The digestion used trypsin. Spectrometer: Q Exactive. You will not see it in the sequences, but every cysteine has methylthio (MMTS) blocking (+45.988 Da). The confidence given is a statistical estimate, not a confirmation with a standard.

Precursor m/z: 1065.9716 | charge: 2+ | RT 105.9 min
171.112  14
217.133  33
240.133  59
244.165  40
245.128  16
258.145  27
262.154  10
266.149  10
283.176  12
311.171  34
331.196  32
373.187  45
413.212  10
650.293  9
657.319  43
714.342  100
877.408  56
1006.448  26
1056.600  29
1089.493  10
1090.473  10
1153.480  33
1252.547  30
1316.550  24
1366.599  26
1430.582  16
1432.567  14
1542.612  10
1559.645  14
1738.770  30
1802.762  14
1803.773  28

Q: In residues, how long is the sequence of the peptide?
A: Residues: 19.

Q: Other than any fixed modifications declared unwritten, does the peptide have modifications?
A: Affirmative: oxidation on M10.

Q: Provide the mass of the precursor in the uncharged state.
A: The expression (m/z − 1.00728) × 2 evaluates to 2129.929 Da.

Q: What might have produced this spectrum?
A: GLSAPFQNYM(ox)EYGPNDSPK [0.99]

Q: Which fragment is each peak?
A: b2 171.112, internal PF-CO 217.133, b3-H2O 240.133, y2 244.165, internal PF 245.128, b3 258.145, b4-H2O 311.171, y3 331.196, internal PFQ 373.187, internal PFQNY 650.293, y6 657.319, y7 714.342, y8 877.408, y9 1006.448, y10 1153.480, y11-CH4SO 1252.547, y11 1316.550, y12 1430.582, y15-CH4SO 1738.770, y15 1802.762, y15 13C 1803.773

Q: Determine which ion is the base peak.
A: Ion: y7. m/z: 714.342. Corresponds to the last 7 residues (GPNDSPK), charge 1+.

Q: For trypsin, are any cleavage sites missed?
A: Missed sites: 0.

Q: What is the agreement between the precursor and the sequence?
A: The mass error is -3.6 ppm, as the calculated m/z is 1065.9755.